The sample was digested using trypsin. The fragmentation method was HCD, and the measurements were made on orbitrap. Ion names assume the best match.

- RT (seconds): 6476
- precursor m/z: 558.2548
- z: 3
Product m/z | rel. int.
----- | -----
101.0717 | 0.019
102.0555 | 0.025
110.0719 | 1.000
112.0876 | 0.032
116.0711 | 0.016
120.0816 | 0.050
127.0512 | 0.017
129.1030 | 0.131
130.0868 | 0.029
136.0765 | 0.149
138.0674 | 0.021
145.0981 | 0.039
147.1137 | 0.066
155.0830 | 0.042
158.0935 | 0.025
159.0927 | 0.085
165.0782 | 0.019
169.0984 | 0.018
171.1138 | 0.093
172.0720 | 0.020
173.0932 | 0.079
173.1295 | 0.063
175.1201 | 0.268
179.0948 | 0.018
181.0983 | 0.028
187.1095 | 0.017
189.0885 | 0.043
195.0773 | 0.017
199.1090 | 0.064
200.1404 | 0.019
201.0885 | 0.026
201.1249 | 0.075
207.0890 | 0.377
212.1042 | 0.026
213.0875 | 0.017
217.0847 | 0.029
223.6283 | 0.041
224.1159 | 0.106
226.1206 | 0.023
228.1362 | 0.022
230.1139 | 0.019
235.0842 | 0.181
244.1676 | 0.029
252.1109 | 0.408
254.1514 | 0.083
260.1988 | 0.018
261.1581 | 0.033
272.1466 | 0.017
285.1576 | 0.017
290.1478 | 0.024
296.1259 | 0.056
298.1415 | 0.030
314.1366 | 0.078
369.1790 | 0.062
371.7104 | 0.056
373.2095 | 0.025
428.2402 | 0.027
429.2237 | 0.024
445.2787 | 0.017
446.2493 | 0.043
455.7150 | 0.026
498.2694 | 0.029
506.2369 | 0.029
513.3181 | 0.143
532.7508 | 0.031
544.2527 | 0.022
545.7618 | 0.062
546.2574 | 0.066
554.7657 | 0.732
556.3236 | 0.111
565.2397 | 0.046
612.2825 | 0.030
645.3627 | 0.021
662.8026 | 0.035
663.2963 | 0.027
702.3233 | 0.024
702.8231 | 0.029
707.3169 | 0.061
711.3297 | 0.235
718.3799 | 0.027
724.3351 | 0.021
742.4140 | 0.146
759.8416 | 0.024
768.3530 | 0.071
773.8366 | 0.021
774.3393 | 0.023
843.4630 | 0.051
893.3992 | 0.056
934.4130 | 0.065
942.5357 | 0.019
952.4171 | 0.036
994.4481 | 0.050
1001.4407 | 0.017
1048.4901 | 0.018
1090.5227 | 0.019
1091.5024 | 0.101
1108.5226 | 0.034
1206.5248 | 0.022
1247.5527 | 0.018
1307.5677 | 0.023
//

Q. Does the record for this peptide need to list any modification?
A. Modifications to report: none.

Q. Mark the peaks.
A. {"175.1201": "y1", "290.1478": "y2", "446.2493": "y3", "223.6283": "y3++", "724.3351": "y5", "455.7150": "y6++", "506.2369": "y7++", "1108.5226": "y8", "554.7657": "y8++", "612.2825": "y9++", "662.8026": "y10++", "711.3297": "y11++", "768.3530": "y12++", "252.1109": "b2", "565.2397": "b5", "158.0935": "y1-NH3", "428.2402": "y3-H2O", "429.2237": "y3-NH3", "544.2527": "y4-NH3", "707.3169": "y5-NH3", "893.3992": "y6-NH3", "994.4481": "y7-NH3", "1090.5227": "y8-H2O", "1091.5024": "y8-NH3", "545.7618": "y8-H2O++", "546.2574": "y8-NH3++", "1206.5248": "y9-NH3", "1307.5677": "y10-NH3", "702.3233": "y11-H2O++", "702.8231": "y11-NH3++", "759.8416": "y12-NH3++", "235.0842": "b2-NH3", "224.1159": "a2", "171.1138": "internal PT-CO", "181.0983": "internal PT-H2O", "189.0885": "internal TD-CO", "199.1090": "internal PT", "212.1042": "internal NP", "213.0875": "internal DP", "217.0847": "internal TD", "296.1259": "internal PTD-H2O", "314.1366": "internal PTD", "110.0719": "imm(H)", "112.0876": "imm(R-NH3)", "136.0765": "imm(Y)", "159.0927": "imm(W)"}

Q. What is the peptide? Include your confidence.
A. HNPTDPTWYDRDR, near certain

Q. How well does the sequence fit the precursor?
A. The deviation from the calculated m/z of 558.2536 is +2.1 ppm.

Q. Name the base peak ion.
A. mz=110.0719; ion=imm(H); description=the immonium ion of histidine